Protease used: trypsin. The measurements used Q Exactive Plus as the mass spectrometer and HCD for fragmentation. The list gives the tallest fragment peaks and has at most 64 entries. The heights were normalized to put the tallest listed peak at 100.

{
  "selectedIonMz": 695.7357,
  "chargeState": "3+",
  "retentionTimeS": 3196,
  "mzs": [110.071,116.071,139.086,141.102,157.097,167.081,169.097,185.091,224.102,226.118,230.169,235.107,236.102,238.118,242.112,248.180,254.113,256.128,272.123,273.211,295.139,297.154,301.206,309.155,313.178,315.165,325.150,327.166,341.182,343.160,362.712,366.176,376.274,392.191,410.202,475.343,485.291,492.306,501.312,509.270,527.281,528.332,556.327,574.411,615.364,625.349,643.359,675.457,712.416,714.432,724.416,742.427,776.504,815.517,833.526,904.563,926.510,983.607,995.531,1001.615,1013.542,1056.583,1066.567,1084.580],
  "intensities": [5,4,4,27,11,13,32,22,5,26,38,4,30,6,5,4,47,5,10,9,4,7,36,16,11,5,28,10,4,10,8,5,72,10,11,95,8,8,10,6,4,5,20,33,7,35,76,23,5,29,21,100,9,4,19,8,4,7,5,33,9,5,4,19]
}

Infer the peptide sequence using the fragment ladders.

At charge 3+, a precursor m/z of 695.7357 gives a neutral mass of 2084.185 Da.

y ladder (C-terminus first), start = water + proton (19.018):
y1 376.274: +357.256 = K(+229.16)
y2 475.343: +99.069 = V
y3 574.411: +99.068 = V
y4 675.457: +101.046 = T
y5 776.504: +101.047 = T
y6 833.526: +57.022 = G
y7 904.563: +71.037 = A
y8 1001.615: +97.052 = P
Interval from the last y ion to the full peptide (MH+): 1083.58 = a gap that this step does not resolve

b ions in order from the N-terminus, measured from a proton (1.007):
b1 301.206: +300.199 = A with the terminal +229.16
b3 485.291: +184.085 = a gap that fits P + S (order open)
b4 556.327: +71.036 = A
b5 643.359: +87.032 = S
b6 742.427: +99.068 = V
b8 926.510: +184.083 = a gap that fits P + S (order open)
b9 1013.542: +87.032 = S
b10 1084.580: +71.038 = A

These steps get as far as (tmt)-A[184.085]ASV[184.083]SAPAGTTVVK(tmt), leaving the gaps open.

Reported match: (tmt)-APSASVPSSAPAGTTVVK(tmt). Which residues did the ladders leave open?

The gap of 184.085 is PS, calculated 184.085.
The gap of 184.083 is PS, calculated 184.085.
Whole peptide: calculated 2084.188 Da, measured 2084.185.

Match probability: 0.99
Peak identities:
141.102: int(AP-CO)
157.097: int(PS-CO)
167.081: int(PS-H2O)
169.097: int(AP)
185.091: int(PS)
226.118: int(PAG)
230.169: cleaved tag
238.118: int(PSA-H2O)
254.113: int(PSS-H2O)
256.128: int(PSA)
272.123: int(PSS)
273.211: a(1)
297.154: int(APAG)
301.206: b(1)
327.166: int(SAPA)
343.160: int(PSAS)
376.274: y(1)
475.343: y(2)
485.291: b(3)
492.306: y(8)-H2O++
501.312: y(8)++
527.281: int(PAGTTV)
528.332: a(4)
556.327: b(4)
574.411: y(3)
615.364: a(5)
625.349: b(5)-H2O
643.359: b(5)
675.457: y(4)
714.432: a(6)
724.416: b(6)-H2O
742.427: b(6)
776.504: y(5)
815.517: y(6)-H2O
833.526: y(6)
904.563: y(7)
926.510: b(8)
983.607: y(8)-H2O
995.531: b(9)-H2O
1001.615: y(8)
1013.542: b(9)
1056.583: a(10)
1066.567: b(10)-H2O
1084.580: b(10)